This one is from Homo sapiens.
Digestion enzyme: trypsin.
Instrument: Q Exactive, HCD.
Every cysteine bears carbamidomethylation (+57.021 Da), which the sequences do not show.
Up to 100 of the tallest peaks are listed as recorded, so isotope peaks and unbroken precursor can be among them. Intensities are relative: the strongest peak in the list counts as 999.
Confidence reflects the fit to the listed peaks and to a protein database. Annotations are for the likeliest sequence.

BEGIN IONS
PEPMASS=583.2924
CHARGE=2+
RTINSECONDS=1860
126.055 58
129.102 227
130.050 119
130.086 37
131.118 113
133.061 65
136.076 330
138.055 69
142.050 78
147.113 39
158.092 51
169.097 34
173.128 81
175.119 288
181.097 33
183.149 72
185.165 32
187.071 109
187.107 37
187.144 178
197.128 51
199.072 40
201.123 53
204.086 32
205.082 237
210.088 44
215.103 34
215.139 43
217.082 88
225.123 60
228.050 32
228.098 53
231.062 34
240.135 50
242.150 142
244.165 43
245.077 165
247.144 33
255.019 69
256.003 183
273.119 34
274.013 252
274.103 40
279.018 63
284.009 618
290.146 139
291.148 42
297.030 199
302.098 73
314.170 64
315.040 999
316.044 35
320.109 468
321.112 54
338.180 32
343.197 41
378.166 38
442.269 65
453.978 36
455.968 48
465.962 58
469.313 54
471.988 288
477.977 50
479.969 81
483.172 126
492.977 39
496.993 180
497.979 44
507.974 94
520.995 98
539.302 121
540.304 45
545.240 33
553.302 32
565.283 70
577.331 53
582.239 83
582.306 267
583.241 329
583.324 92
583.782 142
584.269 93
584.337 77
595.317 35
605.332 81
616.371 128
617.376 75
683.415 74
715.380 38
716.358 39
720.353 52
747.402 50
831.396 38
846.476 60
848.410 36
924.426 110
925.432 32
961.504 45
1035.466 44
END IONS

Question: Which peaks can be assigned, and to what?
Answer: 205.082 y2 +EG; 320.109 y3 +D; 483.172 y4 +Y; 924.426 y8; 242.150 b2 +IQ; 469.313 b4 +KV; 683.415 b6 +DV; 846.476 b7 +Y; 961.504 b8 +D; 187.071 y2-H2O; 302.098 y3-H2O; 1035.466 y9-NH3; 225.123 b2-NH3; 314.170 int(VDV); 343.197 int(KVD); 378.166 int(DVY); 442.269 int(KVDV); 136.076 Y immonium; 321.112 y3+i; 925.432 y8+i

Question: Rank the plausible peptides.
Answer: IQKVDVYDEG
Confidence in the match: firm
Next best: none found

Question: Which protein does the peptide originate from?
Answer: Limbic system-associated membrane protein (LSAMP, Q13449), residues 98 to 107.

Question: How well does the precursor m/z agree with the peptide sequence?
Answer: The expected m/z is 583.2904, making the error +3.4 ppm.

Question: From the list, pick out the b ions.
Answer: b2, b4, b6, b7 and b8.